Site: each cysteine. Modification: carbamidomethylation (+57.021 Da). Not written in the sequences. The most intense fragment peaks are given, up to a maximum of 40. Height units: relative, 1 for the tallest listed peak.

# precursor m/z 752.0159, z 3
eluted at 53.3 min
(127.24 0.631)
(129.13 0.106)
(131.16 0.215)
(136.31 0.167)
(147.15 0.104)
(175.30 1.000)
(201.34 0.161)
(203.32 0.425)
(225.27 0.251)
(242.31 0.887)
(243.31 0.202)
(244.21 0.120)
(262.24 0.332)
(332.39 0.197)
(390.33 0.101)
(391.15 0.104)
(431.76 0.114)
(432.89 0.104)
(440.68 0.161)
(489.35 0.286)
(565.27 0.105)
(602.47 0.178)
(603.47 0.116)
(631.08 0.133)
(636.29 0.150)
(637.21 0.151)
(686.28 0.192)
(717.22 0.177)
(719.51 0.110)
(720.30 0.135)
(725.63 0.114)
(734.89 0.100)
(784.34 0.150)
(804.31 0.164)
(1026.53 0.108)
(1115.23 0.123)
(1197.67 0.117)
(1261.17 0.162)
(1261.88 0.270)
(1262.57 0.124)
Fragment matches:
129.13  y1-H2O+
136.31  imm(Y)
147.15  y1+
175.30  a2+
203.32  b2+
262.24  y2+
332.39  b3+
489.35  y5+
602.47  y6+
717.22  y7+ or b12-NH3++
725.63  b12++
804.31  y8+
Proposed peptides:
#1 AMEVDERPTEQYSDIGGLDK via the M+1 peak 30%
#2 AMEVDERPTEQ(+0.98)YSDIGGLDK 5%
#3 other 65%
Measured neutral mass: 2253.026 Da (M+1 peak)

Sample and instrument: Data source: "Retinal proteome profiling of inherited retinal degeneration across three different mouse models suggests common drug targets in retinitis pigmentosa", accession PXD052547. In terms of species, the sample is from Mus musculus. Sample conditions: material: retina; genotype: RhoP23H/WT heterozygous; health: retinitis pigmentosa model (autosomal dominant). Proteolysis was carried out with trypsin. These are HCD spectra acquired on Orbitrap Fusion Lumos. The fragment scans are low resolution (about ±0.5 m/z).